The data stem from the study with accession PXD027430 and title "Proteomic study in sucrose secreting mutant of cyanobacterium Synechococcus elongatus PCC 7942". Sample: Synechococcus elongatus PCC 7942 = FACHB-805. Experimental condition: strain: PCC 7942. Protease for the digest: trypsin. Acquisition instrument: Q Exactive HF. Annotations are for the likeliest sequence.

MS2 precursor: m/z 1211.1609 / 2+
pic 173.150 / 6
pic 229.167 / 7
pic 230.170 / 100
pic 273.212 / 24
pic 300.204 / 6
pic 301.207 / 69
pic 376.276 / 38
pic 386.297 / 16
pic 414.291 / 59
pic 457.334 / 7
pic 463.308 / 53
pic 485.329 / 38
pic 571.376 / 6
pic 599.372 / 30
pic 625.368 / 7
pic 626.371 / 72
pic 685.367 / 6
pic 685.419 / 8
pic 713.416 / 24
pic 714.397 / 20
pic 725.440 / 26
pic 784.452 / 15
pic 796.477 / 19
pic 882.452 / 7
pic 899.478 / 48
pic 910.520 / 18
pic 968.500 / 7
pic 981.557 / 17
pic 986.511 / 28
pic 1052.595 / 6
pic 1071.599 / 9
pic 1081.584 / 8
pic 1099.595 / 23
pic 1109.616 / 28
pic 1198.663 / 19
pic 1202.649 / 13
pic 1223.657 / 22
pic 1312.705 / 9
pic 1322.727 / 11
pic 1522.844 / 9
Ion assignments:
- y1, 376.276
- y2, 463.308
- y3, 626.371
- y4, 725.440
- y5, 796.477
- y6, 910.520
- y7, 981.557
- y8, 1052.595
- y9, 1109.616
- y10, 1223.657
- y11, 1322.727
- y13, 1522.844
- b1, 301.207
- b2, 414.291
- b3, 485.329
- b4, 599.372
- b5, 713.416
- b6, 784.452
- b7, 899.478
- b8, 986.511
- b9, 1099.595
- b10, 1198.663
- b11, 1312.705
- b7-NH3, 882.452
- b8-H2O, 968.500
- b9-H2O, 1081.584
- a1, 273.212
- a2, 386.297
- a3, 457.334
- a4, 571.376
- a5, 685.419
- a9, 1071.599
- parent-NH3++, 1202.649
- tag ion, 230.170
Matches:
1. [+229.1629]-ALANNADSLVNGAANAVYSK[+229.1629] (prob. 99%)
Mods: a TMT 6/10/11-plex tag on the N-terminus and a TMT 6/10/11-plex tag on K20
Chemical formula: C99[13C]8H175N27[15N]2O34
Calculated monoisotopic mass: 2420.3065 Da
Precursor neutral mass: 2420.307 Da
Stretches of unproven order: none